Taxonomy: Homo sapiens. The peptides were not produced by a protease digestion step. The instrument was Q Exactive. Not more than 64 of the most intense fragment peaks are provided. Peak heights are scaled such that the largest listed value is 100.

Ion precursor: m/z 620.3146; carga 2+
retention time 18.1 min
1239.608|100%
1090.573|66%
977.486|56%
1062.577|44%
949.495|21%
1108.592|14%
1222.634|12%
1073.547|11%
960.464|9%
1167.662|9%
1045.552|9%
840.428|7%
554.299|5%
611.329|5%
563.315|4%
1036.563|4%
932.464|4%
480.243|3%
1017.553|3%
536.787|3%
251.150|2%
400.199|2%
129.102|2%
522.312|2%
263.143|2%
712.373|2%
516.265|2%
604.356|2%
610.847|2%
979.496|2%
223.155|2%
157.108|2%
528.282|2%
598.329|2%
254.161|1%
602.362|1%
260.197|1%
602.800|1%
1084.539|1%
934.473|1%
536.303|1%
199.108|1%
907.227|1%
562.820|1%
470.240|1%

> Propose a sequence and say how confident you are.
RPSEKNQHIM 0.99

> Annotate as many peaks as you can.
263.143 (y2); 400.199 (y3); 254.161 (b2); 470.240 (b4); 598.329 (b5); 712.373 (b6); 840.428 (b7); 977.486 (b8); 1090.573 (b9); 960.464 (b8-NH3); 480.243 (b8-H2O++); 1073.547 (b9-NH3); 536.787 (b9-H2O++); 949.495 (a8); 1062.577 (a9)

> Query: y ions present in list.
y2 and y3.

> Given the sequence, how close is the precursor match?
The deviation from the calculated m/z of 620.3168 is -3.5 ppm.

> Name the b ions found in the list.
b2, b4, b5, b6, b7, b8 and b9.